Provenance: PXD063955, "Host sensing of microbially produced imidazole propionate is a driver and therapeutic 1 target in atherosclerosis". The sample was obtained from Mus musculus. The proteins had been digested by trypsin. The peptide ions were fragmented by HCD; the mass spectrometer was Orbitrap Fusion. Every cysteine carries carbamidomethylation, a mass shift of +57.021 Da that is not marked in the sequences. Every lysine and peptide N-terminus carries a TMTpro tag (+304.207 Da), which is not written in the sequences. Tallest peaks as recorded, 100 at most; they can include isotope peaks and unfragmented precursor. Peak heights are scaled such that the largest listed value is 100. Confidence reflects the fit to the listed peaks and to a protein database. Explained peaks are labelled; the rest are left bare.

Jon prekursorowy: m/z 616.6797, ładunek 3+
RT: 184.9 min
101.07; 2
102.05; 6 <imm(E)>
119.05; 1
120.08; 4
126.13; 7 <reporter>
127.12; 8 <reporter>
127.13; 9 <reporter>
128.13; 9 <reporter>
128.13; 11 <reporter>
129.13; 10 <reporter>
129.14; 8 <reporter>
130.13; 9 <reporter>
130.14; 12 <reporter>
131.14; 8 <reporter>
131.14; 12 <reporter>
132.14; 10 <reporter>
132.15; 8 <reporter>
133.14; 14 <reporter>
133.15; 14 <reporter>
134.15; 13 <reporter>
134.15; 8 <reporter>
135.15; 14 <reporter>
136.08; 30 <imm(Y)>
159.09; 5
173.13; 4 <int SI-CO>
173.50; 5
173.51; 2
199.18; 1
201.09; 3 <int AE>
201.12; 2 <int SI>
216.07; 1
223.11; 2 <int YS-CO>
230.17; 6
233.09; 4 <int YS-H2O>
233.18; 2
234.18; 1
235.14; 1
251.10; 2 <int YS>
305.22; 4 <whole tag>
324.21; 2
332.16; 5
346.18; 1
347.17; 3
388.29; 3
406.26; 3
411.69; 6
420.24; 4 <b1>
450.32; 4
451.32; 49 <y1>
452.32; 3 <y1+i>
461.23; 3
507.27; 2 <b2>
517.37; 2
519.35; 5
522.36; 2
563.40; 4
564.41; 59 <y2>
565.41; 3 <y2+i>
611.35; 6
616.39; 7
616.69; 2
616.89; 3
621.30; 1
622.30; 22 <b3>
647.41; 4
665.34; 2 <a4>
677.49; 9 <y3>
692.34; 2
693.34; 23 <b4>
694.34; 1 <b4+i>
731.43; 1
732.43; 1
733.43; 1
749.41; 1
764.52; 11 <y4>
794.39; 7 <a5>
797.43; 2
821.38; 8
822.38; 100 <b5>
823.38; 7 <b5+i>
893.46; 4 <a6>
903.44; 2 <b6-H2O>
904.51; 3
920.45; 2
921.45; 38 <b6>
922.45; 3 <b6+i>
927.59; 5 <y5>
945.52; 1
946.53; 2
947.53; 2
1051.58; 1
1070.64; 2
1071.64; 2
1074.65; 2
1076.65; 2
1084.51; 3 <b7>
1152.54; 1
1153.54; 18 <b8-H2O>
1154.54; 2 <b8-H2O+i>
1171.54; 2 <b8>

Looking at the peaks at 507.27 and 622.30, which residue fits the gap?
The distance between the peaks is 115.03, which fits the residue mass of aspartate (D), 115.03.

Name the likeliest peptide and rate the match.
DSDAEVYSIIK (confidence 0.99)

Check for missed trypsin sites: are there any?
There are none.